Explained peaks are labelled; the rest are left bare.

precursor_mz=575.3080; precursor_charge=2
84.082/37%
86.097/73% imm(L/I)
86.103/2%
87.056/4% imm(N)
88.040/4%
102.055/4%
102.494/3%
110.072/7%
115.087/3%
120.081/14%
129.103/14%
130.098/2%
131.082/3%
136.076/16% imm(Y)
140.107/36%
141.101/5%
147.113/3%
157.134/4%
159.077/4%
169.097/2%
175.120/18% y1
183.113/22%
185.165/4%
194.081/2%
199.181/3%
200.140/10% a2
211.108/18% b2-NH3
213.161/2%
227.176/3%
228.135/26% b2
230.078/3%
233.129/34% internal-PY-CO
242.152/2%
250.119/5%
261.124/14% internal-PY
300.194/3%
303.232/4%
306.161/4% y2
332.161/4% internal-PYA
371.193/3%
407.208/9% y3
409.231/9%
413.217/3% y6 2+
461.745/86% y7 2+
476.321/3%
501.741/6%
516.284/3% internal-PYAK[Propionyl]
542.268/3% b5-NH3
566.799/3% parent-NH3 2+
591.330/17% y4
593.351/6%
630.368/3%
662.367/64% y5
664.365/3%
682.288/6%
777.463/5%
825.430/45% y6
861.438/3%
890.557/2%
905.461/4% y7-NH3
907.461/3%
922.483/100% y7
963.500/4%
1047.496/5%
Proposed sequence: LNPYAK[Propionyl]TMR 90%
PTMs: propionylation on K6 | Monoisotopic mass: 1148.6012 Da | Mass error: +0.2 ppm | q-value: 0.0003 | Species: Homo sapiens

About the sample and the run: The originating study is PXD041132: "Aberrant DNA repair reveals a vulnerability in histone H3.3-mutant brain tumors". Sample origin: Homo sapiens. Recorded for this sample: strain: U2OS; material: cells (histone gel bands from total extract). Enzymatic digestion was performed using trypsin. Spectra were acquired by HCD fragmentation; the instrument was Q Exactive HF.